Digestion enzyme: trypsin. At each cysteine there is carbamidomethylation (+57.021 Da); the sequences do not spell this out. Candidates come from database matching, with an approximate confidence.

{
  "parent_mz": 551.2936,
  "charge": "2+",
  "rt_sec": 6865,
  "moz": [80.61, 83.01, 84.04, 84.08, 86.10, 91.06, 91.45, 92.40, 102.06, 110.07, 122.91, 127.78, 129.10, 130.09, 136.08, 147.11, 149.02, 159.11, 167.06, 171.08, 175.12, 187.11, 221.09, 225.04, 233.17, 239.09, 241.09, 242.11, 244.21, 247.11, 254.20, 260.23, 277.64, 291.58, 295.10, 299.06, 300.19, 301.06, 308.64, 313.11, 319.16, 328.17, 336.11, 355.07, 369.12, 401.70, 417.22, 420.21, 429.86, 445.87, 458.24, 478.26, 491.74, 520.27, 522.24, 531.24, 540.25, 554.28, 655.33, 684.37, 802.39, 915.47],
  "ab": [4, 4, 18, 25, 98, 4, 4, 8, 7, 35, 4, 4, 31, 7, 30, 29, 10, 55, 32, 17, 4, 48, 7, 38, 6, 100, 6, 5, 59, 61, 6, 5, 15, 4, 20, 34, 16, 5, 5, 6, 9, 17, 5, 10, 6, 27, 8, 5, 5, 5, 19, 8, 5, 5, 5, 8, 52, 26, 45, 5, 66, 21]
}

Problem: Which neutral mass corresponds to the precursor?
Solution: From (m/z − 1.00728) × 2 we get 1100.573 Da.

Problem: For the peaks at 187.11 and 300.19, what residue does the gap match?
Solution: A residue mass of 113.08, that of leucine or isoleucine (L/I), matches the observed gap of 113.08.

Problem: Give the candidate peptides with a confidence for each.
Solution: SVIFTHNQR [0.99]

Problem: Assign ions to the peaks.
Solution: 84.04 [Imm-Q-NH3]; 86.10 [Imm-L/I]; 110.07 [Imm-H]; 159.11 [a2]; 175.12 [y1]; 187.11 [b2]; 277.64 [y4++]; 300.19 [b3]; 319.16 [y5-H2O++]; 328.17 [y5++]; 401.70 [y6++]; 417.22 [y3]; 458.24 [y7++]; 554.28 [y4]; 655.33 [y5]; 802.39 [y6]; 915.47 [y7]

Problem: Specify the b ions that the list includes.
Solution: b2 and b3.

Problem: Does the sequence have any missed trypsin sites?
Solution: No missed cleavages.